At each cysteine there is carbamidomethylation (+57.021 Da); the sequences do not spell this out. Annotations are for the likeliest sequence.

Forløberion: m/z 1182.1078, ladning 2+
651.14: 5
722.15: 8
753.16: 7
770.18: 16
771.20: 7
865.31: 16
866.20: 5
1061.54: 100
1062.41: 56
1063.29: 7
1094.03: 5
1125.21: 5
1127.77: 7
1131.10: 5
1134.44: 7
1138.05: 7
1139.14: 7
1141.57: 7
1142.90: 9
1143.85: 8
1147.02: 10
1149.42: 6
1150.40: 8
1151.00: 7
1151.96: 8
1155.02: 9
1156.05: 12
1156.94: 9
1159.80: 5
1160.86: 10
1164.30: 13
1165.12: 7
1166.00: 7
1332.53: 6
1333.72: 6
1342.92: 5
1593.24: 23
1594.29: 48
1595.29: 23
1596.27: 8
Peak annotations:
- y5, 651.14
- y6, 722.15
- y10, 1150.40
- y19++, 1061.54
- b7, 770.18
- b7-NH3, 753.16
- b7 M+1, 771.20
Candidate peptides:
1) LQPFGQVPAFQDEAIALFESR [90%]
Formula: C109H163N27O32 | Calculated mass: 2362.1957 Da | Error: +2.2 ppm | Intensity explained: 29% | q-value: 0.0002 | Residues whose order the peaks leave open: L1-Q2, P3-V7, P8-Q11, D12-I15, L17-R21

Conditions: Proteolytic enzyme: trypsin. Fragmentation was done with CID. MS2 resolution: low (0.5 m/z tolerance).